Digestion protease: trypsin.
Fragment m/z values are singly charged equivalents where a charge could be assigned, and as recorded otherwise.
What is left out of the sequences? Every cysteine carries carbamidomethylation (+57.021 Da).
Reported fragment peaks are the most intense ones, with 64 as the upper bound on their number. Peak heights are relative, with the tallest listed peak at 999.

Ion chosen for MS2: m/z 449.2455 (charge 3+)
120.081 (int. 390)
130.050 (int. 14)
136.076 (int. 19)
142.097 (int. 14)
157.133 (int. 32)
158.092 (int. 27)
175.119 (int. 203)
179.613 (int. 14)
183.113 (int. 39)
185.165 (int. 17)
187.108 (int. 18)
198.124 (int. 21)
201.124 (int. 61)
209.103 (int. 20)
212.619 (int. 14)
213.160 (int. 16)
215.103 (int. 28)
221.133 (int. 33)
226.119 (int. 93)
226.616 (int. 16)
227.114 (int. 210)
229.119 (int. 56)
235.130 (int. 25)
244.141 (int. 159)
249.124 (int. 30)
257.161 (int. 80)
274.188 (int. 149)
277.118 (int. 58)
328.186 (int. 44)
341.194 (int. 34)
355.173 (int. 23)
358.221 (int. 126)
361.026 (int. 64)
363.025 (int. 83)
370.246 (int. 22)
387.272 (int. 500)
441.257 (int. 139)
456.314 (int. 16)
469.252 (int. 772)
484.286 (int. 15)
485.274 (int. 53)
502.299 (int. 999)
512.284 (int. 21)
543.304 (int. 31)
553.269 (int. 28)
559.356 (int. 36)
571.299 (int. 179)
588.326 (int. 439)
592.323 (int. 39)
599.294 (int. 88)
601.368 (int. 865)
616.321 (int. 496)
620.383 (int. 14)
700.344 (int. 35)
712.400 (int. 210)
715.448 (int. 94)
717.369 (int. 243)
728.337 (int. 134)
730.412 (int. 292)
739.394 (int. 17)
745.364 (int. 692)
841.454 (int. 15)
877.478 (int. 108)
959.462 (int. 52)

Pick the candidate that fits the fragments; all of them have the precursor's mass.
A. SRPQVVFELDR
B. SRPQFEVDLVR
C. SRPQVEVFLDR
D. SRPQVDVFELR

SRPQFEVDLVR, option B.

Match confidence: 0.99
Annotation: 175.119 (y_1), 274.188 (y_2), 387.272 (y_3), 502.299 (y_4), 601.368 (y_5), 730.412 (y_6), 877.478 (y_7), 244.141 (b_2), 341.194 (b_3), 469.252 (b_4), 235.130 (b_4++), 616.321 (b_5), 745.364 (b_6), 959.462 (b_8), 158.092 (y_1-NH3), 257.161 (y_2-NH3), 370.246 (y_3-NH3), 484.286 (y_4-H2O), 485.274 (y_4-NH3), 712.400 (y_6-H2O), 227.114 (b_2-NH3), 226.616 (b_4-NH3++), 599.294 (b_5-NH3), 728.337 (b_6-NH3), 441.257 (a_4), 588.326 (a_5), 717.369 (a_6), 185.165 (internal LV-CO), 187.108 (internal VD-CO), 198.124 (internal PQ-CO), 201.124 (internal EV-CO), 213.160 (internal LV), 215.103 (internal VD), 226.119 (internal PQ), 229.119 (internal EV), 249.124 (internal FE-CO), 277.118 (internal FE), 328.186 (internal VDL), 120.081 (immonium F)